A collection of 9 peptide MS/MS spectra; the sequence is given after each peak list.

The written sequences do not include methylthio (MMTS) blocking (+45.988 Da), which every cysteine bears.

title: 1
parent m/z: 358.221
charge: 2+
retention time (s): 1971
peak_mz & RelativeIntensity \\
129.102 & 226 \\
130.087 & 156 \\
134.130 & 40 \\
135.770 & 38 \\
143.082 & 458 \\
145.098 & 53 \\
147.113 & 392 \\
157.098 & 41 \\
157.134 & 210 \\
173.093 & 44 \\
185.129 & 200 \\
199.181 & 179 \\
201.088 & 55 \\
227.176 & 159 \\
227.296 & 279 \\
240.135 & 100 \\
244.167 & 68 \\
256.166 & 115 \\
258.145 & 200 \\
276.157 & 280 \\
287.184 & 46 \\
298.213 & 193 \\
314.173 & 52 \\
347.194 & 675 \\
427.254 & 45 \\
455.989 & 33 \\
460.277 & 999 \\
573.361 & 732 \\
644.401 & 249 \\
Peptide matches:
1. AAILAEK | high, 99%
Elemental formula: C32H58N8O10; Monoisotopic mass: 714.4276 Da; Residues whose order the peaks leave open: none
Assigned peaks:
129.10: y1-H2O
130.09: y1-NH3
143.08: b2
147.11: y1
157.13: internal AI-CO
173.09: internal AE-CO
185.13: internal AI
199.18: internal IL-CO
201.09: internal AE
227.18: internal IL
256.17: b3
258.15: y2-H2O
276.16: y2
287.18: y5++
298.21: internal AIL
314.17: internal LAE
347.19: y3
427.25: internal ILAE
460.28: y4
573.36: y5
644.40: y6

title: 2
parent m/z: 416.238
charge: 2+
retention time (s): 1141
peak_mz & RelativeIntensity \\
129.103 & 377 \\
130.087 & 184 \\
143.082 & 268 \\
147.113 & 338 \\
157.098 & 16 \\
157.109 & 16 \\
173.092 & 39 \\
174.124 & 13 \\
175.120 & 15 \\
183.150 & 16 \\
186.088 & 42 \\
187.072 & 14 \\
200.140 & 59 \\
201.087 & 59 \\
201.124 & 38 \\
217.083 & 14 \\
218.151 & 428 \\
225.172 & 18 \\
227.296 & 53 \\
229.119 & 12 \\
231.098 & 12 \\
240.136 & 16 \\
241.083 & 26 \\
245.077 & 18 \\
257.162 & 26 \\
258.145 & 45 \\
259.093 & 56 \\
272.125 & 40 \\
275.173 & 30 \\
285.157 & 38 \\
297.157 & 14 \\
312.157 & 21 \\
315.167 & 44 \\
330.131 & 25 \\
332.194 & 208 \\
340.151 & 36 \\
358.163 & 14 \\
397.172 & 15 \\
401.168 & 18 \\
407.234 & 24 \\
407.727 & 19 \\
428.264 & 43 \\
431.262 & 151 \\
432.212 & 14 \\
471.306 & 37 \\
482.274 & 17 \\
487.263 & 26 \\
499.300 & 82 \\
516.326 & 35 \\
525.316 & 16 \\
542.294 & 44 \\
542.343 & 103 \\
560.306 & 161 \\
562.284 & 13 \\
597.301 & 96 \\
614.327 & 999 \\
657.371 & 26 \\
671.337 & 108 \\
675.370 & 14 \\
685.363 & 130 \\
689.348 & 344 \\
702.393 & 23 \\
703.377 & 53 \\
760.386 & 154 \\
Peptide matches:
1. RISAADAK | high, 99%
Elemental formula: C34H62N12O12; Monoisotopic mass: 830.4610 Da; Residues whose order the peaks leave open: S3-A4
Assigned peaks:
129.10: y1-H2O
130.09: y1-NH3
143.08: internal AA
147.11: y1
187.07: internal AD
200.14: y2-H2O
201.12: y2-NH3
218.15: y2
315.17: y3-H2O
407.23: precursor-H2O++
407.73: precursor-NH3++
428.26: b4
471.31: a5
482.27: b5-NH3
499.30: b5
562.28: y6
597.30: b6-NH3
614.33: b6
657.37: a7
675.37: y7
685.36: b7

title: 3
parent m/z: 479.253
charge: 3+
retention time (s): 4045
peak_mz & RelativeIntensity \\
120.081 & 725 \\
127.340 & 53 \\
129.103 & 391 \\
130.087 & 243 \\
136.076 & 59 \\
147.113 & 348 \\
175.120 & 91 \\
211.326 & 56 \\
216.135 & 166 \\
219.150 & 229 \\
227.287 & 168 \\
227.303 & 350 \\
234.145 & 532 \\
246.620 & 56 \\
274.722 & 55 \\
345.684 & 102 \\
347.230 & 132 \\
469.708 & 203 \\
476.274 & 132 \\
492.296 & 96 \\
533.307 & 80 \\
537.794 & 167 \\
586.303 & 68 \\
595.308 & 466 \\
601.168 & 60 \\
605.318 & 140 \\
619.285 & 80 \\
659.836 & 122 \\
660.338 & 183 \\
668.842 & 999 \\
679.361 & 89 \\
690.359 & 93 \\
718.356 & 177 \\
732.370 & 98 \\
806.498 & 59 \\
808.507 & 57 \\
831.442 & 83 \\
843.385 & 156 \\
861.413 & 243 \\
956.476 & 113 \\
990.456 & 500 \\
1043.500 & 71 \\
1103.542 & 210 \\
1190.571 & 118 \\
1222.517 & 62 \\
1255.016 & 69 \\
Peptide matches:
1. VFDREALEELSK | high, 99%
Elemental formula: C63H102N16O22; Monoisotopic mass: 1434.7355 Da; Residues whose order the peaks leave open: R4-A6
Assigned peaks:
120.08: imm(F)
129.10: y1-H2O
130.09: y1-NH3
147.11: y1
216.14: y2-H2O
219.15: a2
234.15: y2
347.23: y3
476.27: y4
537.79: y9++
586.30: y10-H2O++
595.31: y10++
605.32: y5
659.84: y11-H2O++
660.34: y11-H2O++ M+1
668.84: y11++
690.36: a6
718.36: b6
831.44: b7

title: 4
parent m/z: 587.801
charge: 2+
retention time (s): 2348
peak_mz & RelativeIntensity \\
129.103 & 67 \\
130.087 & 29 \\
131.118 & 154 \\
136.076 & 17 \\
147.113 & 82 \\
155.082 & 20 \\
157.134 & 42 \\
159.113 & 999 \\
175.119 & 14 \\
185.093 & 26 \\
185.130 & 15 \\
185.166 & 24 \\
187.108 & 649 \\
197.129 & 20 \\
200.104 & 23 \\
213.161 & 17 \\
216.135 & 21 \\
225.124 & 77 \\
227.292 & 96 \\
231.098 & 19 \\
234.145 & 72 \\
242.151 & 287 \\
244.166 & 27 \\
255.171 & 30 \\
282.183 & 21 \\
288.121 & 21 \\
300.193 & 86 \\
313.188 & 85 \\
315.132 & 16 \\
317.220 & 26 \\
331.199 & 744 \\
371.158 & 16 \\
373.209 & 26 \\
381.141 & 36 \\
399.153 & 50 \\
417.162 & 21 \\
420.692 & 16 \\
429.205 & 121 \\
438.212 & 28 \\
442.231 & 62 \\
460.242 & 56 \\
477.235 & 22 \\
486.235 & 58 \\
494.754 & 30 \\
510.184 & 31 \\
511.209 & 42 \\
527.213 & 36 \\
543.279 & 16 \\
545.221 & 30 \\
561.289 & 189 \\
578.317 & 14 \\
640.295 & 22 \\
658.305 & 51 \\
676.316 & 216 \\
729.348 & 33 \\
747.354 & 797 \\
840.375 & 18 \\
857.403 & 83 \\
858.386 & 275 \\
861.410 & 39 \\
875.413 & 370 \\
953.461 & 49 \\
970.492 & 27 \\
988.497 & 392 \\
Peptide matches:
1. SVLQADTEPSK | high, 99%
Elemental formula: C49H83N13O20; Monoisotopic mass: 1173.5877 Da; Residues whose order the peaks leave open: S1-V2
Assigned peaks:
129.10: y1-H2O
130.09: y1-NH3
147.11: y1
159.11: a2
185.09: internal PS
185.17: internal VL-CO
187.11: b2
200.10: internal QA
213.16: internal VL
216.14: y2-H2O
231.10: internal TE
234.15: y2
242.15: internal LQ
282.18: b3-H2O
288.12: internal ADT
300.19: b3
313.19: y3-H2O
315.13: internal QAD
331.20: y3
417.16: internal ADTE
429.21: y8-H2O++
438.21: y8++
442.23: y4-H2O
460.24: y4
486.24: y9-NH3++
494.75: y9++
543.28: y5-H2O
561.29: y5
658.31: y6-H2O
676.32: y6
729.35: y7-H2O
747.35: y7
857.40: y8-H2O
858.39: y8-NH3
875.41: y8
970.49: y9-H2O
988.50: y9

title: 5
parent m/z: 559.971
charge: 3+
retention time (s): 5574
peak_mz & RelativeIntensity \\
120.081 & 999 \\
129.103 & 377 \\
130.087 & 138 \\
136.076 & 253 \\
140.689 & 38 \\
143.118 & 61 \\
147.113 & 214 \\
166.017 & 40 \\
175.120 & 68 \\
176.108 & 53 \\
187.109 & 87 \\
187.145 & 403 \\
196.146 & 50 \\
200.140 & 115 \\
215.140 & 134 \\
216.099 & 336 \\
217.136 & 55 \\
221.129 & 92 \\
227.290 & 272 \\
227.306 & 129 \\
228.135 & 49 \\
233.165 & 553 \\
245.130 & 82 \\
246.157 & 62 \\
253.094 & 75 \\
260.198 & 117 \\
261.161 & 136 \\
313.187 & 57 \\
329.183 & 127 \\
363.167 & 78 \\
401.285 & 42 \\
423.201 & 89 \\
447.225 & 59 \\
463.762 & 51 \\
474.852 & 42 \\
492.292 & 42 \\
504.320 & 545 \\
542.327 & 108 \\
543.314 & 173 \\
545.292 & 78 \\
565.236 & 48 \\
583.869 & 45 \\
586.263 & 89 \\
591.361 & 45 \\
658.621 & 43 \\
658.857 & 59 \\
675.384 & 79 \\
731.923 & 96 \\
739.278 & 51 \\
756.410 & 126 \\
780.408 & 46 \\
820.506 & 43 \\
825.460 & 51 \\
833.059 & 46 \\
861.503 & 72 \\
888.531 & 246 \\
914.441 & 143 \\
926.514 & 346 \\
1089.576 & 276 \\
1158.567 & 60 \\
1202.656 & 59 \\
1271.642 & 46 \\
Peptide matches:
1. IFTNLYGLHDPFLK | high, 99%
Elemental formula: C82H120N18O20; Monoisotopic mass: 1676.8926 Da; Residues whose order the peaks leave open: I1-F2, G7-L8, H9-D10
Assigned peaks:
120.08: imm(F)
129.10: y1-H2O
130.09: y1-NH3
136.08: imm(Y)
147.11: y1
200.14: internal NL-CO
216.10: internal TN
217.14: internal PF-CO
228.14: internal NL
233.17: a2
245.13: internal PF
253.09: internal HD
260.20: y2
261.16: b2
329.18: internal TNL
363.17: internal FTN
423.20: internal GLHD
463.76: y8++
504.32: y4
545.29: y9++
658.86: y11++
756.41: y6
926.51: y8
1089.58: y9
1202.66: y10
1271.64: b11

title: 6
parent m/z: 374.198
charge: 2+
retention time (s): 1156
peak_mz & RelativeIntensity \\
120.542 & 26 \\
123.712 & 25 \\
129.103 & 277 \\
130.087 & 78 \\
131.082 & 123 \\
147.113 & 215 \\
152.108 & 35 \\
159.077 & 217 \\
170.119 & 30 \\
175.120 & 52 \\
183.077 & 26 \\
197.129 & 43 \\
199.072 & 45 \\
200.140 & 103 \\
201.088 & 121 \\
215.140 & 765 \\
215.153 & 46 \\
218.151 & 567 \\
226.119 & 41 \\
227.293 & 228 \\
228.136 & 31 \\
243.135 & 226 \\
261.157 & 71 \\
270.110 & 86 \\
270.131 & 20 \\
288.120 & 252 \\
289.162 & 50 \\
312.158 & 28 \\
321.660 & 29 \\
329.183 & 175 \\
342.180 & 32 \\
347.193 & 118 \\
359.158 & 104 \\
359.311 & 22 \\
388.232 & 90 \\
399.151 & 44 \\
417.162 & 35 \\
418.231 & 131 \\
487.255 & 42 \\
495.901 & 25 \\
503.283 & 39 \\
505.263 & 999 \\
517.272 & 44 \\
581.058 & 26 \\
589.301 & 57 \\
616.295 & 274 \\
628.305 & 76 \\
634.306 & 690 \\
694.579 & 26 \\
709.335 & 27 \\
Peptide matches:
1. LESAEAK | high, 99%
Elemental formula: C31H54N8O13; Monoisotopic mass: 746.3810 Da; Residues whose order the peaks leave open: none
Assigned peaks:
129.10: y1-H2O
130.09: y1-NH3
131.08: internal SA-CO
147.11: y1
159.08: internal SA
183.08: internal AE-H2O
200.14: y2-H2O
201.09: internal AE
215.14: a2
218.15: y2
243.14: b2
270.11: internal ESA-H2O
288.12: internal ESA
312.16: b3-H2O
329.18: y3-H2O
347.19: y3
359.16: internal SAEA
417.16: internal ESAE
418.23: y4
487.26: y5-H2O
505.26: y5
616.30: y6-H2O
634.31: y6

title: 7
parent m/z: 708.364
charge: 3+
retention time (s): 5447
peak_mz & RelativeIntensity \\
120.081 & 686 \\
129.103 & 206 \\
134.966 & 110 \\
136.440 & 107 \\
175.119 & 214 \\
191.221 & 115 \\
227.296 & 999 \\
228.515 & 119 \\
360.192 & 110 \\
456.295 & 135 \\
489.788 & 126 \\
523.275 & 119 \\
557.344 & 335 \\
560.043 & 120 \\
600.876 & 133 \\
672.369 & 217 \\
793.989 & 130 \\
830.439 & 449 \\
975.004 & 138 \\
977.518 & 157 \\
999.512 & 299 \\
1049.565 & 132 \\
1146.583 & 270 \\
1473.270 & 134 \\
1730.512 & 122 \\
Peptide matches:
1. SSEDTRPLLFFSADTAPIR | fairly high, 90%
Elemental formula: C94H147N25O31; Monoisotopic mass: 2122.0695 Da; Residues whose order the peaks leave open: S1-L9, S12-A13, A16-I18
Assigned peaks:
120.08: imm(F)
175.12: y1
456.30: y4
557.34: y5
672.37: y6
830.44: y8
977.52: y9
999.51: b9
1146.58: b10

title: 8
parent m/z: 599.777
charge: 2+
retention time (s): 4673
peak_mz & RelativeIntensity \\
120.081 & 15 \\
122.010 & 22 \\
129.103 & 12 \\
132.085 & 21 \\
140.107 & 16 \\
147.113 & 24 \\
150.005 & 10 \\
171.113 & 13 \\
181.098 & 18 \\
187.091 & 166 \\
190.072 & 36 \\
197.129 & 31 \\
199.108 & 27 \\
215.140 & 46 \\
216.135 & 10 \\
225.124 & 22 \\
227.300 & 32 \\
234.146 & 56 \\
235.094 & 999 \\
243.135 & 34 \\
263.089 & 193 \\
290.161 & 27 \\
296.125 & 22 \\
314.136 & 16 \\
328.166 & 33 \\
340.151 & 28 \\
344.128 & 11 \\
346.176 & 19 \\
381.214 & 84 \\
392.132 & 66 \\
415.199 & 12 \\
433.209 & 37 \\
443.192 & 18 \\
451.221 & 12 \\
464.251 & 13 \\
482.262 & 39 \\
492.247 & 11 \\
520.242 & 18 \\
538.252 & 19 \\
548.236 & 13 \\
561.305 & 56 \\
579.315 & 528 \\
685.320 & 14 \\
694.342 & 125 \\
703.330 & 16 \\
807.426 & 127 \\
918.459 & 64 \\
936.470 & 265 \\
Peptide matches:
1. CIELDPTFSK | high, 99%
Elemental formula: C52H83N11O17S2; Monoisotopic mass: 1197.5410 Da; Residues whose order the peaks leave open: C1-I2
Assigned peaks:
120.08: imm(F)
122.01: a1
129.10: y1-H2O
147.11: y1
171.11: internal PT-CO
181.10: internal PT-H2O
199.11: internal PT
215.14: internal IE-CO
216.14: y2-H2O
225.12: internal IE-H2O
234.15: y2
235.09: a2
243.14: internal IE
263.09: b2
290.16: y5++
296.13: internal DPT-H2O
314.14: internal DPT
328.17: internal PTF-H2O
346.18: internal PTF
381.21: y3
392.13: b3
433.21: internal PTFS
464.25: y4-H2O
482.26: y4
561.31: y5-H2O
579.32: y5
694.34: y6
807.43: y7
918.46: y8-H2O
936.47: y8

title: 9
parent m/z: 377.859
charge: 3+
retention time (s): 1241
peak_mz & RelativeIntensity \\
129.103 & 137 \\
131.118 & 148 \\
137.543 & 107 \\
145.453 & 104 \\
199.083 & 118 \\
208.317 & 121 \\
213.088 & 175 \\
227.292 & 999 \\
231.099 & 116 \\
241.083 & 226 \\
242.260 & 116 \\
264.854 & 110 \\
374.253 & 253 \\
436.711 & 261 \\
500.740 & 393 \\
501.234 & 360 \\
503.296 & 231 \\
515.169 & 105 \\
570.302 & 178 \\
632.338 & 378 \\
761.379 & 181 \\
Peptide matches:
1. LQEEEEARK | high, 99%
Elemental formula: C46H78N14O19; Monoisotopic mass: 1130.5568 Da; Residues whose order the peaks leave open: L1-E3, A7-K9
Assigned peaks:
129.10: y1-H2O
374.25: y3
436.71: y7-H2O++
500.74: y8-H2O++
501.23: y8-NH3++
503.30: y4
632.34: y5
761.38: y6

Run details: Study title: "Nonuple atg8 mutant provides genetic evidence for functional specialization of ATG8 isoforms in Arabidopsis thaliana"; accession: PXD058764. Material from Arabidopsis thaliana was analysed. The peptides result from digestion with trypsin. Instrument used: Orbitrap Exploris 480. Fragmentation used: HCD.